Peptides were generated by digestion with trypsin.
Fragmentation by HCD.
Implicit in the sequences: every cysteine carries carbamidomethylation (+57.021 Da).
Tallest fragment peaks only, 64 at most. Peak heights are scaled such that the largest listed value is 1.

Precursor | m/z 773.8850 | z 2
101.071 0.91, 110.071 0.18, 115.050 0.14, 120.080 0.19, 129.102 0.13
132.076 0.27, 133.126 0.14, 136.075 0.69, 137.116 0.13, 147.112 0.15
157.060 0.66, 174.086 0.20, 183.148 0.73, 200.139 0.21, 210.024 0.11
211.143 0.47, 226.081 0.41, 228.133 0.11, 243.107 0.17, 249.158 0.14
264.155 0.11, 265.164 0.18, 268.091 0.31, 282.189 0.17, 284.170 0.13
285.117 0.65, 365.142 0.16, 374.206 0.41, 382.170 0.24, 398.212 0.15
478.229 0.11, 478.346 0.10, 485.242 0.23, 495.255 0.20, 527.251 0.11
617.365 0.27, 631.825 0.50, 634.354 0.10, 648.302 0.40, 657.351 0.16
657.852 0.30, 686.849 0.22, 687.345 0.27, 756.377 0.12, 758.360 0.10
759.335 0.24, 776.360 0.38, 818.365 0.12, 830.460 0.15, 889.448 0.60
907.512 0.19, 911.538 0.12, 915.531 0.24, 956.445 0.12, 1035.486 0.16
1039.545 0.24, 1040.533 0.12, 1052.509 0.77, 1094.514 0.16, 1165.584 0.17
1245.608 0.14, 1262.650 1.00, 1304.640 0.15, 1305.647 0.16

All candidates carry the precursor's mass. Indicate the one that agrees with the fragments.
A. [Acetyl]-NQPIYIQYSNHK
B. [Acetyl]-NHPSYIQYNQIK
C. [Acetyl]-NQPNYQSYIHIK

A, sequence [Acetyl]-NQPIYIQYSNHK. How many b and y ions does each candidate match? 15 for A, 2 for B and 7 for C.

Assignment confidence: very strong, 99%
Interpreted peaks:
147.11 → y1+
284.17 → y2+
398.21 → y3+
485.24 → y4+
648.30 → y5+
776.36 → y6+
889.45 → y7+
1052.51 → y8+
1165.58 → y9+
1262.65 → y10+
631.83 → y10++
157.06 → b1+
285.12 → b2+
382.17 → b3+
495.26 → b4+
129.10 → y1-H2O+
758.36 → y6-H2O+
759.34 → y6-NH3+
1035.49 → y8-NH3+
1245.61 → y10-NH3+
686.85 → y11-H2O++
687.35 → y11-NH3++
268.09 → b2-NH3+
365.14 → b3-NH3+
478.23 → b4-NH3+
183.15 → int(PI-CO)
211.14 → int(PI)
374.21 → int(PIY)
101.07 → Imm-Q
110.07 → Imm-H
136.08 → Imm-Y